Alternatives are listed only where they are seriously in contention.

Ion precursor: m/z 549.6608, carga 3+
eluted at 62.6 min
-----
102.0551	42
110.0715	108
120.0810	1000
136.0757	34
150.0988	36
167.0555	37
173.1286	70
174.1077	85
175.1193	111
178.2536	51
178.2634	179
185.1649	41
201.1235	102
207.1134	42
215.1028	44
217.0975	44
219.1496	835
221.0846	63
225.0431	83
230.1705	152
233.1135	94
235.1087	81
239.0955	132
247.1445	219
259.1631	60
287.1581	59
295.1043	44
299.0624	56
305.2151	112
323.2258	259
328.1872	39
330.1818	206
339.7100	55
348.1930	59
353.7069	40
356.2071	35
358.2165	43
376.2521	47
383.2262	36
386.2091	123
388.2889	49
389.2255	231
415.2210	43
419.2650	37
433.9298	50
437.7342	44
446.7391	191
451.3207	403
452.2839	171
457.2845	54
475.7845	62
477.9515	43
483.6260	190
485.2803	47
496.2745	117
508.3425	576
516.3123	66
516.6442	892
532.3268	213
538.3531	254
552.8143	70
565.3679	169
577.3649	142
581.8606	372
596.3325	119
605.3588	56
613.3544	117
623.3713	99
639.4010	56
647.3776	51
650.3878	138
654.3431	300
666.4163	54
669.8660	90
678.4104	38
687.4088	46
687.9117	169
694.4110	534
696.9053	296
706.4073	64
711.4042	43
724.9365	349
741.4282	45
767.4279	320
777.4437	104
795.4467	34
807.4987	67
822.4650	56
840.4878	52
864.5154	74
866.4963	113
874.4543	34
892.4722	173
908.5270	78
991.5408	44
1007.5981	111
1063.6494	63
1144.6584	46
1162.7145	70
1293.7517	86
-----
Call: (+304.21)-FIEIGSGTSK(+304.21)
Match probability: 0.99
Also possible: -
Mods: a TMTpro tag on the N-terminus and a TMTpro tag on K10 | Calculated mass: 1645.9536 Da | Precursor mass error: +4.2 ppm | Explained intensity: 23% | Backbone bonds with an ion: 8 of 9 | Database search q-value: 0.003 | Protein match: RISC-loading complex subunit TARBP2 (Tarbp2, P97473) | Residues: 200-209
Annotation:
ion	m/z
F immonium	120.0810
b3	694.4110
y1	451.3207
y2	538.3531
b1	452.2839
b2	565.3679
cleaved tag	305.2151
b5	864.5154
b4	807.4987
y3	639.4010
y6-H2O	822.4650
y4-H2O++	339.7100
a3	666.4163
E immonium	102.0551
y4-H2O	678.4104
y5-H2O++	383.2262

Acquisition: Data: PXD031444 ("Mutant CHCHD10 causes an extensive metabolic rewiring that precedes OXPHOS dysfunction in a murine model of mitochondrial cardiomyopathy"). This sample is of Mus musculus origin. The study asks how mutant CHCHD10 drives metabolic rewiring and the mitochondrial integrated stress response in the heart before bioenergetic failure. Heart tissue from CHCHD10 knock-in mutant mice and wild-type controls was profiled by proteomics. The sample: material: heart. Digested with trypsin. Spectra from Orbitrap Fusion Lumos, fragmentation method HCD.